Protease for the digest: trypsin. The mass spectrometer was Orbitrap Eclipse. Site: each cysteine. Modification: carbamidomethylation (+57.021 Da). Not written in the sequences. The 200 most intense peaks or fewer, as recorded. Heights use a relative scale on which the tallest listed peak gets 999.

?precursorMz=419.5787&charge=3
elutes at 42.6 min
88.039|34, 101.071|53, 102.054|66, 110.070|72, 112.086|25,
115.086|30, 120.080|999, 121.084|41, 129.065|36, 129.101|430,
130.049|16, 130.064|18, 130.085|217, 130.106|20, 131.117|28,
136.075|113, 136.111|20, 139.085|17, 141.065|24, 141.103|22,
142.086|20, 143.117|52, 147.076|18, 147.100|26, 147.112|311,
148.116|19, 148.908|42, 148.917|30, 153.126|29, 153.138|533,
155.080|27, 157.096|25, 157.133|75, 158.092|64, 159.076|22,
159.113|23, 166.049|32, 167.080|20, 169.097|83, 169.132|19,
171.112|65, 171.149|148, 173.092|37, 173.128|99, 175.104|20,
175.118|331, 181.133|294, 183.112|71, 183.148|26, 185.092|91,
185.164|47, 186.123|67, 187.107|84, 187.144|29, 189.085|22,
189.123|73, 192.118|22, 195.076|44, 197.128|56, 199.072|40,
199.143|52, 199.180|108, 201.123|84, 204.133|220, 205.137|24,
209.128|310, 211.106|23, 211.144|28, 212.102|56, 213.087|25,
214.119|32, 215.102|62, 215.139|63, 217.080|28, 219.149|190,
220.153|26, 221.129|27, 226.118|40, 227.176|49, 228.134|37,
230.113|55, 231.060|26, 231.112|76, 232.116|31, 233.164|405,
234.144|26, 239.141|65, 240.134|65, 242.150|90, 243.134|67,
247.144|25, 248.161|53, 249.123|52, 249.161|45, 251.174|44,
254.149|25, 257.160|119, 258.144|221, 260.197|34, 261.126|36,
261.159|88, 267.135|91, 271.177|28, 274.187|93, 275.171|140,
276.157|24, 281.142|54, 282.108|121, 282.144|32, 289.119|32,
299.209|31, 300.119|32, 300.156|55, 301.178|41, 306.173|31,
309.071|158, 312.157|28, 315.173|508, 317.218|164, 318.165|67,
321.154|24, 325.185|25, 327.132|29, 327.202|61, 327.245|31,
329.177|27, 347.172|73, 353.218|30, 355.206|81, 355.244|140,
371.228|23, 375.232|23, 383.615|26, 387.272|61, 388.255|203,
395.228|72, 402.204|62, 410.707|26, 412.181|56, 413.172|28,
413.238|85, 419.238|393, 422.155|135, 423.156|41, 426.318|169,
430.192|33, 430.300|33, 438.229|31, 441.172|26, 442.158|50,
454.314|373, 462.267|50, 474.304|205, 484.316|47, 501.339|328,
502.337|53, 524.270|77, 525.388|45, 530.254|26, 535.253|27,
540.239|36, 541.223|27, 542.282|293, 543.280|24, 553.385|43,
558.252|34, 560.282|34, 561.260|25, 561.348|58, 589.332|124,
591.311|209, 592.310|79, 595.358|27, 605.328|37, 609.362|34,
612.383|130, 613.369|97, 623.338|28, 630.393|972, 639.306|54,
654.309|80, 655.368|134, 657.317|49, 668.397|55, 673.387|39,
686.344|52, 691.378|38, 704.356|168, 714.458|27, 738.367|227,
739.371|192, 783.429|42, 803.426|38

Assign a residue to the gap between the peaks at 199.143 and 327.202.
A residue mass of 128.059, that of glutamine (Q), matches the observed gap of 128.059.

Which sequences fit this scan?
VVQTDGGVLLQK
P(correct): 99%
Could also be: none

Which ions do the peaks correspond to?
y1+ = 147.112, y2+ = 275.171, y3+ = 388.255, y4+ = 501.339, y4++ = 251.174, b2+ = 199.143, b3+ = 327.202, b7+ = 657.317, y1-H2O+ = 129.101, y1-NH3+ = 130.085, y2-H2O+ = 257.160, y2-NH3+ = 258.144, y3-NH3+ = 371.228, y4-NH3+ = 484.316, b2-H2O+ = 181.133, b7-H2O+ = 639.306, a2+ = 171.149, a3+ = 299.209, D immonium = 88.039, Q immonium = 101.071, y1+ 13C = 148.116

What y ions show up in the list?
y1, y2, y3 and y4.

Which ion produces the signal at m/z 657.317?
m/z 657.317 is b7+: the first 7 residues (VVQTDGG), charge 1+.

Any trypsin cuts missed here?
Zero.